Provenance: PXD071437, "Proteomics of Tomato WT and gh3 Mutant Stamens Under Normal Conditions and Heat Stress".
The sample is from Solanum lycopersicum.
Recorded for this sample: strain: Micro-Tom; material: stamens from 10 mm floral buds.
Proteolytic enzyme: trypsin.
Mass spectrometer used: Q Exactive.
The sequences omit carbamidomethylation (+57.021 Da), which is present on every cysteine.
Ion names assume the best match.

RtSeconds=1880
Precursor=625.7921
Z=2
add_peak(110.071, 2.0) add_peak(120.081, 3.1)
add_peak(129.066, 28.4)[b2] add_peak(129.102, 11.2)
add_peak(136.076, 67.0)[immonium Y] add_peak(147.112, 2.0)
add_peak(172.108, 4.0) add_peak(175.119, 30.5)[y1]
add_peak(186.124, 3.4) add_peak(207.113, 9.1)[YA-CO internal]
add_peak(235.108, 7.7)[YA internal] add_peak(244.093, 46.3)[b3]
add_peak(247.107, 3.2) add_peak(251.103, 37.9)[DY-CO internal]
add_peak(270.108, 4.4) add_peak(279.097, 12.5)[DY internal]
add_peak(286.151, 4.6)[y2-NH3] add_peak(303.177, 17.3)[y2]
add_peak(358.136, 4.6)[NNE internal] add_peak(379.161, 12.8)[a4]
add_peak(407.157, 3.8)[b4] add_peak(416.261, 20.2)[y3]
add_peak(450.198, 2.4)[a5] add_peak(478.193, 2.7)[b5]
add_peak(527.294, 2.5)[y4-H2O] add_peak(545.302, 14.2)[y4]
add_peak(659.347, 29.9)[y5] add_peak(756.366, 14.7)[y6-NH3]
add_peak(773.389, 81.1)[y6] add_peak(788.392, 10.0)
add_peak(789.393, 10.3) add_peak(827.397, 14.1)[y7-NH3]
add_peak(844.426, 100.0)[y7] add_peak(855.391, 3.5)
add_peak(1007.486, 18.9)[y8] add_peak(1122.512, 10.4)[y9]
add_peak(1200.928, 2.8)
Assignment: GADYANNEIQR (confidence 0.99)
Chemical formula: C51H79N17O20 | Error: +0.7 ppm | Matched intensity: 91% | Backbone bonds with an ion: 9 of 10 | From protein: protein disulfide-isomerase (LOC101244123, A0A3Q7ENV3) | Protein positions: 321-331 | Organism: Solanum lycopersicum